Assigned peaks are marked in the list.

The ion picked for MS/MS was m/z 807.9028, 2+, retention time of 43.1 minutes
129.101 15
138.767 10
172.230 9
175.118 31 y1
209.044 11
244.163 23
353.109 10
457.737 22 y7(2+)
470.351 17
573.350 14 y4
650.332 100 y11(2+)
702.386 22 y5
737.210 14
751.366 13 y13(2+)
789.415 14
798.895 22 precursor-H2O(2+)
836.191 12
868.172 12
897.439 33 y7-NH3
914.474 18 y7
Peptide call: ISDGQSLPDELRER 90%
Modified residues: none
Calculated monoisotopic mass: 1613.8009 Da
Precursor error: -6.1 ppm
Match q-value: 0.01
Source protein: Putative periplasmic serine endoprotease DegP-like (NITMOv2_0222, A0A0K2G6R1)
Protein's organism: Nitrospira moscoviensis
Residues the ladder does not order: S2-D3, G4-L7, P8-D9, L11-E13

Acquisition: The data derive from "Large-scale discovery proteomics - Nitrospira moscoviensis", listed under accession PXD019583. This sample is of Nitrospira moscoviensis origin. Recorded for this sample: run type: fraction series; strain: M-1; genome: NZ_CP011801.1; material: cells; medium: NOB mineral salts medium with nitrite; setting: membrane bioreactor, steady state; extract: soluble protein fraction, high pH reversed-phase fractionated; fraction: high pH fraction 2. Proteins were digested with trypsin. The measurements were made on Q Exactive.